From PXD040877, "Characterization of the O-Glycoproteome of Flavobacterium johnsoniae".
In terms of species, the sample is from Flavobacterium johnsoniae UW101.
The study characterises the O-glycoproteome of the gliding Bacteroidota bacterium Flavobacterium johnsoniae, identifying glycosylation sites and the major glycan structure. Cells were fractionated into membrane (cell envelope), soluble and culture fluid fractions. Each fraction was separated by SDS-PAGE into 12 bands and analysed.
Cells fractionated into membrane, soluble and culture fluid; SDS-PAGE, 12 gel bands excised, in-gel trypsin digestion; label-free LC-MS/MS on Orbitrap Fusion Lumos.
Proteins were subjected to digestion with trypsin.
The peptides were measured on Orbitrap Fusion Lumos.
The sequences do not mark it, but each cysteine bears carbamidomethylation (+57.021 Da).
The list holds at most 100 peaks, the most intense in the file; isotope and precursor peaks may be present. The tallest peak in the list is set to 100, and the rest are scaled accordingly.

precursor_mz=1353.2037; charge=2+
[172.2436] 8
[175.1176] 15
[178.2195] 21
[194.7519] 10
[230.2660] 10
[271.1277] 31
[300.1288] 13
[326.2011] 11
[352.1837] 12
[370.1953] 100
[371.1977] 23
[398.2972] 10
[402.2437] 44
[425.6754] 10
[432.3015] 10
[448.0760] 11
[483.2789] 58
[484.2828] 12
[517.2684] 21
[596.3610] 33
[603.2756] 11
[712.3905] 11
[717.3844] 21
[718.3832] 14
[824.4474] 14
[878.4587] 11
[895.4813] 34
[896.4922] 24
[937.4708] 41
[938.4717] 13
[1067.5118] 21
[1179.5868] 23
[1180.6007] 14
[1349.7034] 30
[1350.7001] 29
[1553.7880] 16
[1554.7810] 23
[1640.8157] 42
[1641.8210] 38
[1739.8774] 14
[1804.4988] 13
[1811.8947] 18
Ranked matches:
1) [Acetyl]-IDVLINNAAVSGFGLLEGYSIDQVR | 85%
2) another sequence or form | 15%
PTMs: acetylation on the N-terminus | Elemental formula: C121H193N31O39 | Matched intensity: 80% | Backbone bonds with an ion: 16 of 24 | Source protein: Short-chain dehydrogenase/reductase SDR (Fjoh_3192, A5FF05) | Protein positions: 80-104 | Residues whose order the peaks leave open: I1-D2, G12-F13, G14-L15, L16-E17, G18-Y19, S20-I21, Q23-V24
Matched peaks: y1 at 175.1176 | b2 at 271.1277 | internal-NNA at 300.1288 | b3-H2O at 352.1837 | b3 at 370.1953 | b3 M+1 at 371.1977 | y3 at 402.2437 | b4 at 483.2789 | b4 M+1 at 484.2828 | y4 at 517.2684 | b5 at 596.3610 | y6 at 717.3844 | y6 M+1 at 718.3832 | b7 at 824.4474 | b8-NH3 at 878.4587 | b8 at 895.4813 | b8 M+1 at 896.4922 | y8 at 937.4708 | y8 M+1 at 938.4717 | y10 at 1179.5868 | y12 at 1349.7034 | y12 M+1 at 1350.7001 | y14 at 1553.7880 | y14 M+1 at 1554.7810 | y15 at 1640.8157 | y15 M+1 at 1641.8210 | y16 at 1739.8774